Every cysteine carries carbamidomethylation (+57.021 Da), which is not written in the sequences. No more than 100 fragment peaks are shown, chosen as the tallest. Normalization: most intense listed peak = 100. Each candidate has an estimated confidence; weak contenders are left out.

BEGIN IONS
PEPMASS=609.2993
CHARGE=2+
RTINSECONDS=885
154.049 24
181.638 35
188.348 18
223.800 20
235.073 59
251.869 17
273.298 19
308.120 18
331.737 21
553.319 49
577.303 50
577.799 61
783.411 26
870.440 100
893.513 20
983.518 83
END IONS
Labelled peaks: 553.319 is y4, 783.411 is y6, 870.440 is y7, 983.518 is y8, 235.073 is b2, 577.303 is precursor-CH4SO(2+), 577.799 is precursor-CH4SO(2+) iso1
Peptide candidates:
* SM[Oxidation]LSTEHQLR - very likely
Mods: oxidation on M2 | Molecular formula: C49H84N16O18S | Calculated mass: 1216.5870 Da | Share of listed intensity explained: 69% | Backbone bonds with an ion: 4 of 9 | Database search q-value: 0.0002 | Taxon: Saccharomyces cerevisiae | Neutral mass: 1216.584 Da | Specificity: one end was not made by the enzyme

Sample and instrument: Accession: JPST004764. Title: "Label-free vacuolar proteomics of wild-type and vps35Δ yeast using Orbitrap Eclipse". This one is from Saccharomyces cerevisiae. Sample details: strain: BY4741; material: isolated vacuoles; genotype: vps35 deletion; time: stationary phase. The peptides result from digestion with trypsin. Mass spectrometer Orbitrap Eclipse, fragmentation HCD.